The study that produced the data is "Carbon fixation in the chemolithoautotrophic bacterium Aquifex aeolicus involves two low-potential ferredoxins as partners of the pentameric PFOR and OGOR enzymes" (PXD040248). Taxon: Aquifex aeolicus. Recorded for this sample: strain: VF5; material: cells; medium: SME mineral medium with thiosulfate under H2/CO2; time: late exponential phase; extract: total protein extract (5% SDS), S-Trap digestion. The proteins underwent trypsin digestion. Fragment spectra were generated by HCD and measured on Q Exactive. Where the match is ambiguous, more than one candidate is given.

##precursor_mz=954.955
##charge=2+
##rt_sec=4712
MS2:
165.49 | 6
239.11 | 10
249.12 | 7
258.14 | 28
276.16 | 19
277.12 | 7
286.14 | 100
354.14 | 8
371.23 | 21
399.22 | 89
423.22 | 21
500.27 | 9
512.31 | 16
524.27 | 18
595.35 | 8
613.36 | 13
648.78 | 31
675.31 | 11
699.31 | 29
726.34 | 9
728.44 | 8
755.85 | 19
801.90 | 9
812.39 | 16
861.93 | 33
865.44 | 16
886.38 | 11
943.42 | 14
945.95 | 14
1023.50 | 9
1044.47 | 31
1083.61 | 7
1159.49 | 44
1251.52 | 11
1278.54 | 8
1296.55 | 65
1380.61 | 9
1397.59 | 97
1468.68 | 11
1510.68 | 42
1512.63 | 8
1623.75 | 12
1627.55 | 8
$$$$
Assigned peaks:
y2 276.16
y3 423.22
y4 524.27
y7 886.38
y8 943.42
y9 1044.47
y10 1159.49
y11 1296.55
y11(2+) 648.78
y12 1397.59
y12(2+) 699.31
y13 1510.68
y13(2+) 755.85
y14 1623.75
y14(2+) 812.39
y15(2+) 861.93
b3 286.14
b4 399.22
b5 512.31
b6 613.36
b8 865.44
b10 1023.50
y11-18 1278.54
b6-18 595.35
b14-18 1468.68
a3 258.14
a4 371.23
precursor-18(2+) 945.95
int. TH 239.11
int. TF 249.12
int. FE 277.12
int. THD 354.14
Sequence: ADVIITHDTGC[+57.0215]TTTFEK
Chance of being right: 99%
Next best: -
Backbone bonds with an ion: 12 of 16
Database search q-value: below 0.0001
Neutral mass: 1907.895 Da
Order not fixed by the main ion series: A1-D2, C11-T13, E16-K17